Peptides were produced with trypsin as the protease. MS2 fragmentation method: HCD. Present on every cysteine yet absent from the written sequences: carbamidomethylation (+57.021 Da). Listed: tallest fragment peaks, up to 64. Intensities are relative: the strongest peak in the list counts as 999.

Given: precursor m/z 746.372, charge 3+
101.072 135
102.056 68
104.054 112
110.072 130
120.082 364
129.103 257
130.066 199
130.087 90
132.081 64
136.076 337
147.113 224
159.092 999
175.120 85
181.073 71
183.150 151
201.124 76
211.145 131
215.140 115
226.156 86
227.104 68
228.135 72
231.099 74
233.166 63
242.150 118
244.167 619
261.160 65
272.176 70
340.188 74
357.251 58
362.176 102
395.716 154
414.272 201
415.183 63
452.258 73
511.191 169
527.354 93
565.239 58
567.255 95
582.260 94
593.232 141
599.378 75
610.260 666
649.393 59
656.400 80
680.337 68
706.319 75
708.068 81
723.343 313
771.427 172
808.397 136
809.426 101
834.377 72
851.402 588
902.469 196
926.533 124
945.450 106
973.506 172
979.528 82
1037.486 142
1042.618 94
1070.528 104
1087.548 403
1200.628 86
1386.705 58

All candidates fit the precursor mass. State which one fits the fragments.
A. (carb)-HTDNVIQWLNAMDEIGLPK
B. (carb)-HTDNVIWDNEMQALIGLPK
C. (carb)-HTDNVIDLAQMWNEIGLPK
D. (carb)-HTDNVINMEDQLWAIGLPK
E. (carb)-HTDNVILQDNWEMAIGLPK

A = (carb)-HTDNVIQWLNAMDEIGLPK. Series b and y, matched ions: 19 for A, 10 for B, 12 for C, 10 for D and 10 for E.

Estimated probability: 99%
Fragment ions: 159.092 [imm(W)], 610.260 [b5], 244.167 [y2], 851.402 [b7], 1087.548 [y10], 723.343 [b6], 129.103 [y1-H2O], 147.113 [y1], 414.272 [y4], 902.469 [y8], 771.427 [y7], 973.506 [y9], 511.191 [b4], 183.150 [internal-LP-CO], 1037.486 [b8], 593.232 [b5-NH3], 101.072 [imm(Q)], 211.145 [internal-LP], 110.072 [imm(H)], 242.150 [internal-IQ], 104.054 [imm(M)], 1070.528 [y10-NH3], 362.176 [b6++], 527.354 [y5], 130.087 [y1-NH3], 1200.628 [y11], 226.156 [y2-H2O], 656.400 [y6], 706.319 [b6-NH3], 834.377 [b7-NH3], 228.135 [internal-LN], 181.073 [b1], 102.056 [imm(E)], 415.183 [internal-DEIG], 357.251 [y3], 1386.705 [y12]